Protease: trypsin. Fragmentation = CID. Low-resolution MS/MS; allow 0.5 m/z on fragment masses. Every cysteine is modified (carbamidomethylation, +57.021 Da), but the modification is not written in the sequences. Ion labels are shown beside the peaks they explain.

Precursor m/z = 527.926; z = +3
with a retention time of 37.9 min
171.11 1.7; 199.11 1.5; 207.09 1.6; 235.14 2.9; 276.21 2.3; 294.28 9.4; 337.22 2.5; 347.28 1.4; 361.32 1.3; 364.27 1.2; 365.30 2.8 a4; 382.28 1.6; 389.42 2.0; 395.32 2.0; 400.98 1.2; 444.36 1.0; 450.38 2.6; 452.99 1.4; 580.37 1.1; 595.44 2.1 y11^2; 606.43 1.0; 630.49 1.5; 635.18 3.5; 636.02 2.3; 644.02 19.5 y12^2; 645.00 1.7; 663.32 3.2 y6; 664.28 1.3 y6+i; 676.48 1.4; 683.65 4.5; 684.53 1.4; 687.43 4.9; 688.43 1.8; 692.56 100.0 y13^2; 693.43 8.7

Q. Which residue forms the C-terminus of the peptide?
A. K, that is, lysine.

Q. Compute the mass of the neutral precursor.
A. 1580.756 Da = 3 × (m/z − 1.00728).

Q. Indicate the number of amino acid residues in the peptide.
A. 15 amino acid residues.

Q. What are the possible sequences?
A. TPPPTSSNHGMQSLK
Match confidence: 99%
Not ruled out: none

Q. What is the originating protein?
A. Transcriptional regulator (B9G79_00555, A0A1Z3N3V0, Bdellovibrio bacteriovorus), residues 128 to 142.